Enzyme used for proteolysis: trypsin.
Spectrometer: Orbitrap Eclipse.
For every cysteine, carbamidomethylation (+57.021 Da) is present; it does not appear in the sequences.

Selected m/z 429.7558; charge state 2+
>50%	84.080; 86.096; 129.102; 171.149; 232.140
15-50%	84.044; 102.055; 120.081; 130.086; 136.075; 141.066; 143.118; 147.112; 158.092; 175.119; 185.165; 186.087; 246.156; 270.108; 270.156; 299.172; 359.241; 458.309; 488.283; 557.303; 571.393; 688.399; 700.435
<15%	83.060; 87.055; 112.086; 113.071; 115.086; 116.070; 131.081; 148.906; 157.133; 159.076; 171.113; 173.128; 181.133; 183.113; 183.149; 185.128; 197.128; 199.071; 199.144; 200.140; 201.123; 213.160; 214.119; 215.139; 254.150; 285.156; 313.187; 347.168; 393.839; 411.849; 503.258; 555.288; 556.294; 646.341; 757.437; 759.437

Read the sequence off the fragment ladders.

The precursor at m/z 429.7558, charge 2+, has a neutral mass of 857.497 Da.

The y ions, taken from the C-terminus, build up from water plus a proton (19.018):
y1 175.119: +156.101 = R
y2 246.156: +71.037 = A
y3 359.241: +113.085 = L/I
y4 458.309: +99.068 = V
y5 571.393: +113.084 = L/I
y6 700.435: +129.042 = E
Last y ion to MH+: 158.07 = a gap that may be A + S, or G + T (this step gives no order)

From these steps alone: (158.07 Da)ELVLAR. Read L as L or I.

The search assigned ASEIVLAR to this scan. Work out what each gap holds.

158.07: AS, 158.069 by calculation
Total: 857.497 Da calculated, 857.497 Da from the precursor.

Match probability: 99%
Fragment assignments: 84.04 (E-H2O immonium); 86.10 (L/I immonium); 102.06 (E immonium); 112.09 (R-NH3 immonium); 131.08 (a_2); 141.07 (b_2-H2O); 158.09 (y_1-NH3); 159.08 (b_2); 175.12 (y_1); 246.16 (y_2); 270.11 (b_3-H2O); 359.24 (y_3); 458.31 (y_4); 571.39 (y_5); 700.44 (y_6)